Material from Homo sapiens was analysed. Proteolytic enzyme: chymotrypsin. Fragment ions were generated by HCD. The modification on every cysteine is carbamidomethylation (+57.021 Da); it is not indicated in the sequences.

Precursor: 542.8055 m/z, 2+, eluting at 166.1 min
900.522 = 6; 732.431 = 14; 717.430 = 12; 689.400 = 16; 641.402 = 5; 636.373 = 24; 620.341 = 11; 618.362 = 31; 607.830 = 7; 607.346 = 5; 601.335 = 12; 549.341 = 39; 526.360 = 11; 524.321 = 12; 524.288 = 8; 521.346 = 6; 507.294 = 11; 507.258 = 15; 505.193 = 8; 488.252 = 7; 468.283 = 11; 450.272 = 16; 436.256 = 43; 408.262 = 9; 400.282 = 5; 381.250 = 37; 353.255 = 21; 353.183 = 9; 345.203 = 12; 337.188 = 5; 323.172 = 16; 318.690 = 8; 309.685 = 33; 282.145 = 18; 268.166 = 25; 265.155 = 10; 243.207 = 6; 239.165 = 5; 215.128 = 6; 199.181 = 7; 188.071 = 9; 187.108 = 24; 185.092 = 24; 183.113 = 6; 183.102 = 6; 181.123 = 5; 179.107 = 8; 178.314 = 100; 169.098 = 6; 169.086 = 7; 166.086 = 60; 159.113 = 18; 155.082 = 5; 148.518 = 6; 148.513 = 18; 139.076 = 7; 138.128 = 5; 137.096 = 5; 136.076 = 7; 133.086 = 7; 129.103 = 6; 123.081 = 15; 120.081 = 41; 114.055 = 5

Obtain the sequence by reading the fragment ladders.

Since the precursor at m/z 542.8055 has charge 2+, its neutral mass is 1083.596 Da.

y ions in order from the C-terminus, measured from water plus a proton (19.018):
y1 166.086: +147.068 = F
y2 265.155: +99.069 = V
y 732.431: +467.276 = residues not identified by this step
y 900.522: +168.091 = a gap that could be A + P
Step from the last y ion to MH+: 184.08 = a gap that could be P + S

Stepping through the b ions from the N-terminus, beginning from a proton (1.007):
b1 114.055: +113.048 = A with the terminal +42.01
b2 185.092: +71.037 = A
b3 282.145: +97.053 = P
b4 353.183: +71.038 = A
b6 507.258: +154.075 = a gap that could be G + P
b7 620.341: +113.083 = L/I

Across the two ladders, b 620.341 to the complement of y 265.155: 200.12 = a gap that could be L/I + S, or T + V

Sequence with mass gaps: [Acetyl]-AAPA[154.075 Da]L[200.12 Da]VF. Read L as L or I.

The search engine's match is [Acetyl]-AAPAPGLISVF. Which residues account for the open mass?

Gap 154.075 -> PG (154.074)
Gap 200.12 -> IS (200.116)
The peptide's calculated mass is 1083.596 Da.

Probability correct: 99%
What each peak is:
mz,ion
166.086,y1
265.155,y2
732.431,y7
900.522,y9
114.055,b1
185.092,b2
282.145,b3
353.183,b4
507.258,b6
620.341,b7
268.166,PGL internal
323.172,PAPG internal
337.188,APAP internal
381.250,PGLI internal
436.256,PAPGL internal
468.283,PGLIS internal
549.341,PAPGLI internal
120.081,imm. F